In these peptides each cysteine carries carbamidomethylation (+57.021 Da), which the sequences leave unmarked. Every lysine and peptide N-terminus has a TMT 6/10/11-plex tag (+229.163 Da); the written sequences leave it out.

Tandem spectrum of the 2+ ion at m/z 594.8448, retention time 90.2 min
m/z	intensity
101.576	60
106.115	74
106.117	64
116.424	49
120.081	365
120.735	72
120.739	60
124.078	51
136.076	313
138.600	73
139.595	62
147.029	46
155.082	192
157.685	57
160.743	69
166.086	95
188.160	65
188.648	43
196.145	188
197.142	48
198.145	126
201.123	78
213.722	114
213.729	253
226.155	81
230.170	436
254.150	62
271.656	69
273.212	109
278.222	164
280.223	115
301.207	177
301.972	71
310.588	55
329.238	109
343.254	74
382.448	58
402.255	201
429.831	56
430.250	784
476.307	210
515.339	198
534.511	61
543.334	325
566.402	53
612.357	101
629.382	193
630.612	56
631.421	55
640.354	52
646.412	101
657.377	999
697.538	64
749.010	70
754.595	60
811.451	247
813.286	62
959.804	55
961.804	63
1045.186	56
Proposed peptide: AEINPGVLF
ID confidence: very strong
Not ruled out: none
Chemical formula: C53[13C]4H90N11[15N]O15; Theoretical neutral mass: 1187.6753 Da; Error: -0.2 ppm; Intensity explained: 53%; Bonds covered: 6 of 8; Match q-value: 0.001; Species: Drosophila melanogaster; Precursor neutral mass: 1187.675 Da; Termini: one end was not made by the enzyme; Stretches of unproven order: P5-G6, V7-L8
Labelled peaks:
101.576	60	?
106.115	74	?
106.117	64	?
116.424	49	?
120.081	365	Imm-F
120.735	72	?
120.739	60	?
124.078	51	?
136.076	313	?
138.600	73	?
139.595	62	?
147.029	46	?
155.082	192	PG internal
157.685	57	?
160.743	69	?
166.086	95	y1
188.160	65	?
188.648	43	?
196.145	188	?
197.142	48	?
198.145	126	?
201.123	78	?
213.722	114	?
213.729	253	?
226.155	81	?
230.170	436	tag ion
254.150	62	PGV internal
271.656	69	?
273.212	109	a1
278.222	164	?
280.223	115	?
301.207	177	b1
301.972	71	?
310.588	55	?
329.238	109	?
343.254	74	?
382.448	58	?
402.255	201	a2
429.831	56	?
430.250	784	b2
476.307	210	?
515.339	198	a3
534.511	61	?
543.334	325	b3
566.402	53	?
612.357	101	?
629.382	193	a4
630.612	56	?
631.421	55	?
640.354	52	b4-NH3
646.412	101	?
657.377	999	b4
697.538	64	?
749.010	70	?
754.595	60	?
811.451	247	b6
813.286	62	?
959.804	55	?
961.804	63	?
1045.186	56	?

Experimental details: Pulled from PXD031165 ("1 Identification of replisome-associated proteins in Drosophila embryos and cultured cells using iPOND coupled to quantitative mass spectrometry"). Sample: Drosophila melanogaster. The sample: material: whole embryos; time: 3-5 h after egg laying (post-MZT); extract: iPOND streptavidin pull-down of EdU-labelled nascent chromatin; multiplexed conditions: EdU pulse and thymidine chase replicates. Digestion of the proteins employed trypsin. Peptides were fragmented with HCD.